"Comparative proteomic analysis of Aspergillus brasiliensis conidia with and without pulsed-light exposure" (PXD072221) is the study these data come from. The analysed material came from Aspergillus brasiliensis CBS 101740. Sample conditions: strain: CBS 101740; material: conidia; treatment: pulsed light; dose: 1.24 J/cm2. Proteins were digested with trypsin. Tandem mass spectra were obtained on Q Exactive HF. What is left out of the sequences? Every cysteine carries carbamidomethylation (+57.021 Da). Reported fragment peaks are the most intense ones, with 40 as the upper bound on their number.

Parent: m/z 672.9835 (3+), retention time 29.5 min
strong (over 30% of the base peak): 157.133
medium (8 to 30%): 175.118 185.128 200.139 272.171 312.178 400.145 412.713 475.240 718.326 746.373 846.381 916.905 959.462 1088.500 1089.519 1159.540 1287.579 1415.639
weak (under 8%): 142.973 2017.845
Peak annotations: 157.13 a2 | 175.12 y1 | 185.13 b2 | 312.18 y2 | 475.24 y3 | 718.33 y5 | 846.38 y6 | 916.91 y17^2 | 959.46 y7 | 1088.50 y8 | 1159.54 y9 | 1415.64 y12
Suggested sequence: AIGSGSEGAQAELQNEYHR
Estimated confidence: 99%
PTMs: none | Precursor mass error: -0.5 ppm | Explained intensity: 78% | Cleavages seen: 10 of 18 | Protein match: Proteasome subunit alpha type (ASPBRDRAFT_38869, A0A1L9UXY0) | Precursor neutral mass: 2015.929 Da | Order taken from the database: A1-I2, G3-E7, G8-Q10, N15-E16